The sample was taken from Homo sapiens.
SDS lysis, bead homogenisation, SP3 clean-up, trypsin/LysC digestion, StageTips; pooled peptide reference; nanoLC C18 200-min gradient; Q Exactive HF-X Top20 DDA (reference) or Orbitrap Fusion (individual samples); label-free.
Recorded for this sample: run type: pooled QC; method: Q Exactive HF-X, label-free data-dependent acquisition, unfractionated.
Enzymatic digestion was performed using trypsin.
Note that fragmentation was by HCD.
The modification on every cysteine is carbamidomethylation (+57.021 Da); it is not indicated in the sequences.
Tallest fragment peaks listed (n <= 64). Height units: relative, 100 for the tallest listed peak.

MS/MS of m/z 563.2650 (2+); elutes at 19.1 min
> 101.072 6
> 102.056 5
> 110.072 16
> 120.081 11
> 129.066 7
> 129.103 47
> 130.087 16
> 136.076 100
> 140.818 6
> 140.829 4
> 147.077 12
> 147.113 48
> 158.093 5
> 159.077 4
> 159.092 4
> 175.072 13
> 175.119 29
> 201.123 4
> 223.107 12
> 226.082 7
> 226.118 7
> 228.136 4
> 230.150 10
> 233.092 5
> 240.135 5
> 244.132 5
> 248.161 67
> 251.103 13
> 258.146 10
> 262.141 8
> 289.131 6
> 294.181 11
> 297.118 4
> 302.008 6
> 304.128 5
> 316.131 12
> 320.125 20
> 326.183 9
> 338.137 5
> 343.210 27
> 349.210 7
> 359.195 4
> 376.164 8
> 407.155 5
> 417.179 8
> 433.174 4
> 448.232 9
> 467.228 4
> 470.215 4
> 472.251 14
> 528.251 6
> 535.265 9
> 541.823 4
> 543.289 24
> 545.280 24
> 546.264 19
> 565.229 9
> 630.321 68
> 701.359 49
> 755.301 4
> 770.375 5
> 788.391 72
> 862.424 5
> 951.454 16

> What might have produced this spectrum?
SSYSASAEPAR, 99%

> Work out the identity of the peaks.
imm. E: 102.056
imm. Y: 136.076
a2: 147.077
y1-17: 158.093
int SA: 159.077
b2: 175.072
y1: 175.119
int SY-28: 223.107
int SY-18: 233.092
int SY: 251.103
b3-18: 320.125
y3-17: 326.183
b3: 338.137
y3: 343.210
b4-18: 407.155
y9-18^2+: 467.228
y4: 472.251
y5: 543.289
b6-18: 565.229
y6: 630.321
y7: 701.359
y8-18: 770.375
y8: 788.391
y9: 951.454

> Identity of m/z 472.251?
What appears at m/z 472.251 is y4, namely the last 4 residues (EPAR), charge 1+.

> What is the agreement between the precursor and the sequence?
The calculated m/z is 563.2622, so the error is +5.0 ppm.